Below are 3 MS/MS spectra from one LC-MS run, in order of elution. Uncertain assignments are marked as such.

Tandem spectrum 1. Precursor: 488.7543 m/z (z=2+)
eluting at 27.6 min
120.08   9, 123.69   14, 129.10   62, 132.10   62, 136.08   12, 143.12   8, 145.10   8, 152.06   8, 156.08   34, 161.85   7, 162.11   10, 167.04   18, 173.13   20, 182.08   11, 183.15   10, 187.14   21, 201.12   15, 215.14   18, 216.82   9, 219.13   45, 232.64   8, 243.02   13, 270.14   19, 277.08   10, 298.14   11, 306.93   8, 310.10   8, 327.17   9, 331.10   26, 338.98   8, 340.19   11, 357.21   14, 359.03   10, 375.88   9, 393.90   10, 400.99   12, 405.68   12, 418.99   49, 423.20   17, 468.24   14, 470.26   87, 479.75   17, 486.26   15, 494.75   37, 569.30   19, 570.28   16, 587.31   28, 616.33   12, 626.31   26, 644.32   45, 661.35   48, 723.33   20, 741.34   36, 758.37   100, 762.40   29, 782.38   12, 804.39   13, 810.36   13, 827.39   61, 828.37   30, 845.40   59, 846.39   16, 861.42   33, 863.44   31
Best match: KLDETGNSL (95%)
Ions assigned: 132.10 y1, 219.13 y2, 357.21 b3, 486.26 b4, 587.31 b5, 644.32 b6, 758.37 b7, 845.40 b8, 423.20 b8(2+), 201.12 y2-18, 340.19 b3-17, 468.24 b4-18, 569.30 b5-18, 570.28 b5-17, 626.31 b6-18, 741.34 b7-17, 827.39 b8-18, 828.37 b8-17, 479.75 precursor-18(2+)

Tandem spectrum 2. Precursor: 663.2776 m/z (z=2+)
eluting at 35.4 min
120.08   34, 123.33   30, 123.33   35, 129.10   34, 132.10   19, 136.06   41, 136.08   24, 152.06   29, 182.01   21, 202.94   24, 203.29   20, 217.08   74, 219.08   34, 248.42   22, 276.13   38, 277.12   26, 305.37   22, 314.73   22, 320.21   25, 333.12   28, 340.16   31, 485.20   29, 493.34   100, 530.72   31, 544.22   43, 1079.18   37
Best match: no peptide assigned

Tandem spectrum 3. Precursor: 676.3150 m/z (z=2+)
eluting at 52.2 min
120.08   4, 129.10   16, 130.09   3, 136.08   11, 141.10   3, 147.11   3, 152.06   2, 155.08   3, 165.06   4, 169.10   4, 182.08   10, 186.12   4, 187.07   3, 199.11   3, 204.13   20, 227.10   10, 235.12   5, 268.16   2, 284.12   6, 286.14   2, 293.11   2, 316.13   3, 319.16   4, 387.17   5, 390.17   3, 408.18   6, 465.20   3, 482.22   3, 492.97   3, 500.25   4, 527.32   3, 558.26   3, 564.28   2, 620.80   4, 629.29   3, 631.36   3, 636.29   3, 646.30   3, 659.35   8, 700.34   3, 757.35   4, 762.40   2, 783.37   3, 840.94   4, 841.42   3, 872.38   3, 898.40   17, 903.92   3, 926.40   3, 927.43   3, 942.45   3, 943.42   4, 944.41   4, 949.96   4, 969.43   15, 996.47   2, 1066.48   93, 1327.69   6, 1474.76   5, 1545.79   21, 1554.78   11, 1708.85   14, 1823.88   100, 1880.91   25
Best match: unidentified

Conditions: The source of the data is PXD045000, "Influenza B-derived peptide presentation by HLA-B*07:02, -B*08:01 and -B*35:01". Sampled organism(s): Homo sapiens. Sample details: strain: C1R.B*35:01; material: B-lymphoblastoid cells; genotype: transfected with HLA-B*35:01; treatment: uninfected; extract: HLA class I peptides immunopurified with W6/32 antibody; fraction: pool 9. Sample preparation did not include digestion with a protease. Instrument used: Q Exactive.